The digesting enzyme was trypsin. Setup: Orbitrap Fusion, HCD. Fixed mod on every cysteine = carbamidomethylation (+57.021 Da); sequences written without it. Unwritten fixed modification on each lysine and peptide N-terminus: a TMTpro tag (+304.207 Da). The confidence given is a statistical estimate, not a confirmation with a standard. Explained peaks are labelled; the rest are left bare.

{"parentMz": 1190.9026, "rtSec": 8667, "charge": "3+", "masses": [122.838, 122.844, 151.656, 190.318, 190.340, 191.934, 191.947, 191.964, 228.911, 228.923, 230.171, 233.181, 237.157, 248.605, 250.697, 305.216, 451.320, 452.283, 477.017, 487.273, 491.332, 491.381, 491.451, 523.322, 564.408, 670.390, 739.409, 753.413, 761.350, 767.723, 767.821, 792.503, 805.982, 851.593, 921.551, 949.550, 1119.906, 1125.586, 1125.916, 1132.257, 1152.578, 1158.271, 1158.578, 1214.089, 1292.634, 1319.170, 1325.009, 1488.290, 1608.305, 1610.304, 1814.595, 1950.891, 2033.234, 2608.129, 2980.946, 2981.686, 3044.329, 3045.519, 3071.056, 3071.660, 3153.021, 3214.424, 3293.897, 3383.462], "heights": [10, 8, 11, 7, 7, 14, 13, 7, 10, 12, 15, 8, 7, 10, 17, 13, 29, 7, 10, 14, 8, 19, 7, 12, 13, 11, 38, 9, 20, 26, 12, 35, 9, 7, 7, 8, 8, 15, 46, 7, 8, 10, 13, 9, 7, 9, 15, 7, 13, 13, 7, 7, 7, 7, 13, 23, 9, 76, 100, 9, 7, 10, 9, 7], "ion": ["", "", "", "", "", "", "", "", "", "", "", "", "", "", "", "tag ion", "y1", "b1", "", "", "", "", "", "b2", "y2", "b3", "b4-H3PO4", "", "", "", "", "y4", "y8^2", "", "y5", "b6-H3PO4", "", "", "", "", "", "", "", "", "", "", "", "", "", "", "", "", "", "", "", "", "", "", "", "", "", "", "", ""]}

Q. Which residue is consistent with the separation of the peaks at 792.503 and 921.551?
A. The peaks are 129.048 apart, matching glutamate (E) with residue mass 129.043.

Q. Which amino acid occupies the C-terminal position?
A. K (lysine).

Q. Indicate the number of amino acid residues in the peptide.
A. 21 amino acid residues.

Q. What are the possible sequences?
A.
1. FAFS[Phospho]PLS[Phospho]EEDEEDEQKEPMLK 99%

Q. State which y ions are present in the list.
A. y1, y2, y4, y5 and y8.

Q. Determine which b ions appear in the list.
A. b1, b2 and b3.

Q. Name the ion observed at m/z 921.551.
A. The m/z 921.551 peak is y5, meaning the last 5 residues (EPMLK), charge 1+.